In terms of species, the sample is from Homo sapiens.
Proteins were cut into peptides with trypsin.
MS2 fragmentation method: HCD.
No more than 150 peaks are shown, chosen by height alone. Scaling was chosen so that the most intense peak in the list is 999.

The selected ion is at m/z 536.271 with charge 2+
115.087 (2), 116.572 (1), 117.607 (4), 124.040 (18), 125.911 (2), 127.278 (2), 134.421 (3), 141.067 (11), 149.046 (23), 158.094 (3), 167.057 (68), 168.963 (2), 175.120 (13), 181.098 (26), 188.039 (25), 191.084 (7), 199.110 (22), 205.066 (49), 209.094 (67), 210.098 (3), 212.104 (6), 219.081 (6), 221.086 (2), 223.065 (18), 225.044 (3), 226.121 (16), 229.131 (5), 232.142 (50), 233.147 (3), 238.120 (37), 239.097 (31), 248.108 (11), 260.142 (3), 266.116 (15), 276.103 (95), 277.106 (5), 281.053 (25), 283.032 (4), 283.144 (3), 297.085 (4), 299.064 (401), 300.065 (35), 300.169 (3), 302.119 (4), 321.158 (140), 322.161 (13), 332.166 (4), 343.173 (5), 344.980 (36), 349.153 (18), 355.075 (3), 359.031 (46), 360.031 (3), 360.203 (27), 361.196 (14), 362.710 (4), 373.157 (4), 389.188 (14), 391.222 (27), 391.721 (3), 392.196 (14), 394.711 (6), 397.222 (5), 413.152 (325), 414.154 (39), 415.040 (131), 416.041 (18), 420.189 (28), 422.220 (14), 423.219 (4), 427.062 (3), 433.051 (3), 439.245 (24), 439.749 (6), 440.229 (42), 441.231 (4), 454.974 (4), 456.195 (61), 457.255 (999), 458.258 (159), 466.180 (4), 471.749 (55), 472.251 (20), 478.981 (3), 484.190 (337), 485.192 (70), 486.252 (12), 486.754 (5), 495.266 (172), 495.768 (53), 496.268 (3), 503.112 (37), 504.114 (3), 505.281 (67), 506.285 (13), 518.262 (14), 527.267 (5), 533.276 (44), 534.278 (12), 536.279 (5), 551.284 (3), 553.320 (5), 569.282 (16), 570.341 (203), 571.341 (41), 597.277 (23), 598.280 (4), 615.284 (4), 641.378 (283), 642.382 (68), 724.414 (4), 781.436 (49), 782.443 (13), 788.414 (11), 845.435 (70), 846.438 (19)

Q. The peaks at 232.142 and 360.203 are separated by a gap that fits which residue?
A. Subtraction gives 128.061, which matches the residue mass of glutamine (Q) (128.059).

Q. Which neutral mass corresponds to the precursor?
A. Computed: 1070.527 Da. Method: (m/z − 1.00728) × 2.

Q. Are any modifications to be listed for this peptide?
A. Yes, the peptide has oxidation on M4.

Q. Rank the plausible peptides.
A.
  EPGM(+15.99)ALPQGR [firm]

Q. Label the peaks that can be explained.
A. 457.255 -> y4 | 484.190 -> b5-H2O | 413.152 -> b4-H2O | 641.378 -> y6 | 570.341 -> y5 | 458.258 -> y4 isotope | 276.103 -> GM(+15.99)A internal | 845.435 -> y8 | 485.192 -> b5-H2O isotope | 642.382 -> y6 isotope | 209.094 -> b2-H2O | 471.749 -> y9++ | 232.142 -> y2 | 205.066 -> GM(+15.99) internal | 781.436 -> y8-CH4SO | 440.229 -> y4-NH3 | 571.341 -> y5 isotope | 414.154 -> b4-H2O isotope | 360.203 -> y3 | 439.245 -> y4-H2O | 597.277 -> b6-H2O | 199.110 -> a2 | 472.251 -> y9++ isotope | 846.438 -> y8 isotope | 226.121 -> PQ internal | 266.116 -> b3-H2O | 389.188 -> GM(+15.99)AL internal | 175.120 -> y1 | 782.443 -> y8-CH4SO isotope | 788.414 -> y7 | 439.749 -> y9-CH4SO++ | 219.081 -> M(+15.99)A internal | 394.711 -> y7++ | 343.173 -> y3-NH3 | 527.267 -> prec-H2O++ | 277.106 -> GM(+15.99)A internal isotope | 615.284 -> b6 | 302.119 -> PGM(+15.99) internal | 373.157 -> PGM(+15.99)A internal | 598.280 -> b6-H2O isotope | 724.414 -> y7-CH4SO | 332.166 -> M(+15.99)AL internal | 441.231 -> y4-NH3 isotope | 362.710 -> y7-CH4SO++ | 551.284 -> b6-CH4SO | 283.144 -> PQG internal | 233.147 -> y2 isotope | 210.098 -> b2-H2O isotope | 158.094 -> y1-NH3

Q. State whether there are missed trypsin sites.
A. No missed sites.

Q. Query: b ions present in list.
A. b6.